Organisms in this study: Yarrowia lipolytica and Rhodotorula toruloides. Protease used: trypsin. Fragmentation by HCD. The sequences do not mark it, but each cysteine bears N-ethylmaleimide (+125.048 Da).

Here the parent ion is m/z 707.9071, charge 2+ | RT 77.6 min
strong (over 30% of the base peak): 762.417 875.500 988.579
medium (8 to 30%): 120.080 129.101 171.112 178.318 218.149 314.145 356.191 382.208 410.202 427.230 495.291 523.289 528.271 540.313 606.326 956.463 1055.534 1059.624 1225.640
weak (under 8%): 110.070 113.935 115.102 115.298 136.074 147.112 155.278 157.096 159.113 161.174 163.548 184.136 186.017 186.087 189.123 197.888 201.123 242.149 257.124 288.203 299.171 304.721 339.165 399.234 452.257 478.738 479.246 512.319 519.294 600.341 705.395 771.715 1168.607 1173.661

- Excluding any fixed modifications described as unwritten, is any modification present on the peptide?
  No, none to report.

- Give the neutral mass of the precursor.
  1413.800 Da [(m/z − 1.00728) × 2].

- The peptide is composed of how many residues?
  Residue count: 15.

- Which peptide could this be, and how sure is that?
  {"LGANAILGVSMAVAK": "confident"}

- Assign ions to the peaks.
  875.500	y(9)
762.417	y(8)
988.579	y(10)
427.230	b(5)
410.202	b(5)-NH3
540.313	b(6)
1059.624	y(11)
314.145	internal GANA
606.326	y(6)
523.289	b(6)-NH3
129.101	y(1)-H2O
171.112	b(2)
356.191	b(4)
218.149	y(2)
705.395	y(7)
242.149	b(3)
339.165	b(4)-NH3
1173.661	y(12)
157.096	internal GV
512.319	a(6)
399.234	a(5)
186.087	internal AN
519.294	y(5)
201.123	y(2)-NH3
299.171	internal NAI
147.112	y(1)
257.124	internal ANA

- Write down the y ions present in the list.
  y1, y2, y5, y6, y7, y8, y9, y10, y11 and y12.